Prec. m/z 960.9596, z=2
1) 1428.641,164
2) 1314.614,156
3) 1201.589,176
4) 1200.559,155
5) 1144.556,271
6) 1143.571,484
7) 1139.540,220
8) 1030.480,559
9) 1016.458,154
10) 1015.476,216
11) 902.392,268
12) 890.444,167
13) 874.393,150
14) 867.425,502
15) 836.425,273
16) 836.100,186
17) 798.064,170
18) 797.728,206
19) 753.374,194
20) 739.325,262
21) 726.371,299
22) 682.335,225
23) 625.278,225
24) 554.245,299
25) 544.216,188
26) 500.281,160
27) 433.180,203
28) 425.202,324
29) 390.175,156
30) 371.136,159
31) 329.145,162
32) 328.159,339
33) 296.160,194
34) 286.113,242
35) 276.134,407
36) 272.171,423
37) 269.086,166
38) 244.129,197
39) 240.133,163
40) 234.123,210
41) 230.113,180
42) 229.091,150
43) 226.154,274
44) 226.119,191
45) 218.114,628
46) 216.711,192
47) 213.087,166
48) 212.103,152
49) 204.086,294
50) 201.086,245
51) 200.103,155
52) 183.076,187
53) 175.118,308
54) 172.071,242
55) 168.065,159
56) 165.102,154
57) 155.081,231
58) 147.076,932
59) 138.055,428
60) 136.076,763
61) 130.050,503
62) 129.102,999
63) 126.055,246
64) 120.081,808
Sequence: KPPTEEANYLGNNFQAQ
Estimated confidence: firm, 99%
Mods: none; Formula: C84H125N23O29; Monoisotopic mass: 1919.9014 Da; Intensity explained: 48%; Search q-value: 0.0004; Measured neutral mass: 1919.905 Da; Termini: one end was not made by the enzyme
Peak labels:
  147.076 y(1)
  120.081 imm. F
  136.076 imm. Y
  218.114 y(2)
  1030.480 b(9)
  130.050 y(1)-NH3
  867.425 b(8)
  1143.571 b(10)
  328.159 y(3)-H2O
  425.202 b(8)-H2O 2+
  554.245 PPTEE internal
  226.154 b(2)
  201.086 y(2)-NH3
  286.113 GNN internal
  682.335 b(6)
  625.278 PPTEEA internal
  433.180 GNNF internal
  753.374 b(7)
  296.160 PPT internal
  329.145 y(3)-NH3
  1314.614 b(12)
  390.175 NFQ internal
  200.103 y(2)-H2O
  874.393 y(8)-NH3

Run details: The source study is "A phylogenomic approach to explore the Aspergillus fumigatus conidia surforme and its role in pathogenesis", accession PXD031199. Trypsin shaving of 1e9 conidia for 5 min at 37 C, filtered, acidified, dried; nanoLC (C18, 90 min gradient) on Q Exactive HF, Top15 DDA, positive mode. Conditions of this sample: material: conidial surface peptides (trypsin shaving); medium: potato dextrose agar. Protease for the digest: trypsin. Source instrument: Q Exactive HF.